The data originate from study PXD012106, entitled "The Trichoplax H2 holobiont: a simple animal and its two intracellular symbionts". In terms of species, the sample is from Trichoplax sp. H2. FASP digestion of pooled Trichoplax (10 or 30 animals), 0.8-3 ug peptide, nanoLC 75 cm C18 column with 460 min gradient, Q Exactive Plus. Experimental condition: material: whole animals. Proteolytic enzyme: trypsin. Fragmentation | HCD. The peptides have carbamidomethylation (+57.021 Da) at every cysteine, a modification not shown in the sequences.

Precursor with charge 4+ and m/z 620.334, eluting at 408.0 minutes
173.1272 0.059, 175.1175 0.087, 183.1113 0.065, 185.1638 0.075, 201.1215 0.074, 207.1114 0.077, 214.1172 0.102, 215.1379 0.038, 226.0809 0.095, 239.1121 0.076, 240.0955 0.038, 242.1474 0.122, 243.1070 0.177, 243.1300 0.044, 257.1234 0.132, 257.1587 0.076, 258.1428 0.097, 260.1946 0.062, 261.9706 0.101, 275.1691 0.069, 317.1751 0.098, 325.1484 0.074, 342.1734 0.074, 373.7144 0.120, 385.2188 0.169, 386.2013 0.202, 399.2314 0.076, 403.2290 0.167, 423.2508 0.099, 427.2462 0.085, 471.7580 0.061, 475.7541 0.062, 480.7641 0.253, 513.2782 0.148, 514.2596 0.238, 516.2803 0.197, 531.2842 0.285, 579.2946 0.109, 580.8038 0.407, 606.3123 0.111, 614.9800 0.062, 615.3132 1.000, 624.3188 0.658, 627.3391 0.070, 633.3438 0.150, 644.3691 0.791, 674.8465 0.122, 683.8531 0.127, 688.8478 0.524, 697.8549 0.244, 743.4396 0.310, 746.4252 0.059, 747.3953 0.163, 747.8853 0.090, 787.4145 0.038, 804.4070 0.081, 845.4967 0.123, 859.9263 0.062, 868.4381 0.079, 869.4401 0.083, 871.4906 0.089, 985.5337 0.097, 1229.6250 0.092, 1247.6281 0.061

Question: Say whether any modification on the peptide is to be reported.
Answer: The answer is no.

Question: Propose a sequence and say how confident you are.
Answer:
* ELRPHLVDAESFVNQVIQQQK: very high, 99%

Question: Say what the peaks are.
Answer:
615.3132 b11-18^2
644.3691 y5
624.3188 b11^2
688.8478 b12-18^2
580.8038 b10^2
743.4396 y6
531.2842 y4
480.7641 b8^2
697.8549 b12^2
514.2596 y4-17
386.2013 y3-17
516.2803 b9^2
243.1070 NQ internal
385.2188 y3-18
403.2290 y3
747.3953 b13^2
633.3438 b5
513.2782 y4-18
257.1234 QQ internal
845.4967 b7
242.1474 IQ internal
373.7144 b6^2
579.2946 b15^3
214.1172 VN internal
423.2508 b7^2
317.1751 b5^2
258.1428 y2-17
985.5337 y8
1229.6250 b11-18
871.4906 y7
804.4070 b14^2
868.4381 b15^2
399.2314 b3
257.1587 y2-18
342.1734 VNQ internal
627.3391 y5-17
275.1691 y2
859.9263 b15-17^2
471.7580 b8-18^2
1247.6281 b11
746.4252 b6
243.1300 b2
215.1379 a2

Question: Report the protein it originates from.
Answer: N-acetyltransferase domain-containing protein (TRIADDRAFT_53711, B3RPY4, Trichoplax adhaerens), residues 21 to 41.

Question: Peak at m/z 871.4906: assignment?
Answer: What appears at m/z 871.4906 is y7, namely the last 7 residues (QVIQQQK), charge 1+.

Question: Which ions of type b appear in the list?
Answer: b2, b3, b5, b6, b7, b8, b9, b10, b11, b12, b13, b14 and b15.

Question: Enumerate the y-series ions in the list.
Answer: y2, y3, y4, y5, y6, y7 and y8.